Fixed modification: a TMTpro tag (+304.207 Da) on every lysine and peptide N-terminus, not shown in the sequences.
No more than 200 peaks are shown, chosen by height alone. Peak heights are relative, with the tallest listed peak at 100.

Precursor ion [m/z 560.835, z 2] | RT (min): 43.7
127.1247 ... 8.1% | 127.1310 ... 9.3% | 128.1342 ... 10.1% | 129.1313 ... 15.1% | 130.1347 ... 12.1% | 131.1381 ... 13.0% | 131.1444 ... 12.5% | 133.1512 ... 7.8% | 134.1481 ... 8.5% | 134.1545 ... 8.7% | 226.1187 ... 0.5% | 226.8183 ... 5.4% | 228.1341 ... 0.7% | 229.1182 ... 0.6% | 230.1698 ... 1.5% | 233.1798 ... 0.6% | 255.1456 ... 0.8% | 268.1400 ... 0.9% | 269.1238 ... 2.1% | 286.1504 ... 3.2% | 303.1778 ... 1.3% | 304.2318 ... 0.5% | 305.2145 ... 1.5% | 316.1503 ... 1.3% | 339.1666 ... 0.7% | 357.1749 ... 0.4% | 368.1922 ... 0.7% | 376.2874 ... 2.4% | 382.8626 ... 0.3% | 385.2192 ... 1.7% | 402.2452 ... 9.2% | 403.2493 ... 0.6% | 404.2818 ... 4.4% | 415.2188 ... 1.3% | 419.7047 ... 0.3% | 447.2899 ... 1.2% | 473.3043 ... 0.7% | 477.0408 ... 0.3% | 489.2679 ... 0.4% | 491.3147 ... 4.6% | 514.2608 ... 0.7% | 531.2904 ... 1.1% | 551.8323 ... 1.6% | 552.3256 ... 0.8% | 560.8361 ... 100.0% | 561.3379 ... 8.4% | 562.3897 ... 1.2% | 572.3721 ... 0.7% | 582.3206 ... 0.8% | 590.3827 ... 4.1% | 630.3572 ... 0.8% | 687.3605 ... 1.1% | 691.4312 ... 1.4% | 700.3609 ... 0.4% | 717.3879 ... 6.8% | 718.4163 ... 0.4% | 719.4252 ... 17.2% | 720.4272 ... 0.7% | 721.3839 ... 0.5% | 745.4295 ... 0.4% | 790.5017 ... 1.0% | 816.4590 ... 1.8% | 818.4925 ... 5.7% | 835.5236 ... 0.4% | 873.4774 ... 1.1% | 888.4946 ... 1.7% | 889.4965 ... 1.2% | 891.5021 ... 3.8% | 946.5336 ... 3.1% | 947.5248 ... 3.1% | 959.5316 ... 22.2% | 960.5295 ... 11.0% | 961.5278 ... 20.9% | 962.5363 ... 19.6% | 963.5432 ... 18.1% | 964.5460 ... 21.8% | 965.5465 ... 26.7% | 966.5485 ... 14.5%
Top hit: VSVEVQR, probability 99%
Elemental formula: C42[13C]7H86N12[15N]2O15; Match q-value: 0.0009; Protein match: DNA gyrase subunit B (gyrB, Q6MRR8); Protein positions: 133-139; Organism: Bdellovibrio bacteriovorus; Observed mass: 1119.655 Da; Order taken from the database: Q6-R7
Assigned peaks:
127.1247,tag reporter
127.1310,tag reporter
128.1342,tag reporter
129.1313,tag reporter
130.1347,tag reporter
131.1381,tag reporter
131.1444,tag reporter
133.1512,tag reporter
134.1481,tag reporter
134.1545,tag reporter
286.1504,y2-NH3
303.1778,y2
305.2145,intact tag
316.1503,internal-SVE
339.1666,internal-EVQ-H2O
357.1749,internal-EVQ
376.2874,a1
385.2192,y3-NH3
402.2452,y3
403.2493,y3 13C
404.2818,b1
415.2188,internal-SVEV
473.3043,b2-H2O
491.3147,b2
514.2608,y4-NH3
531.2904,y4
551.8323,parent-H2O 2+
552.3256,parent-NH3 2+
560.8361,parent 2+
561.3379,parent 2+ 13C
572.3721,b3-H2O
590.3827,b3
630.3572,y5
691.4312,a4
700.3609,y6-NH3
717.3879,y6
719.4252,b4
720.4272,b4 13C
790.5017,a5
818.4925,b5

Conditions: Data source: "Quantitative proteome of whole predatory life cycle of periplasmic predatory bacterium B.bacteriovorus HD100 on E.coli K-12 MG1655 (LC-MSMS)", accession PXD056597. Source species: Bdellovibrio bacteriovorus HD100. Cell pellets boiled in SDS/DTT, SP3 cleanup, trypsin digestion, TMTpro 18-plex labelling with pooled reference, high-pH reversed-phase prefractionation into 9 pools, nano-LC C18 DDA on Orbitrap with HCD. Sample conditions: strain: HD100 and K-12 MG1655; material: cell pellet; genotype: wild type; medium: Ca/HEPES buffer. Proteolysis was carried out with trypsin. Spectra were acquired on Orbitrap Fusion Lumos.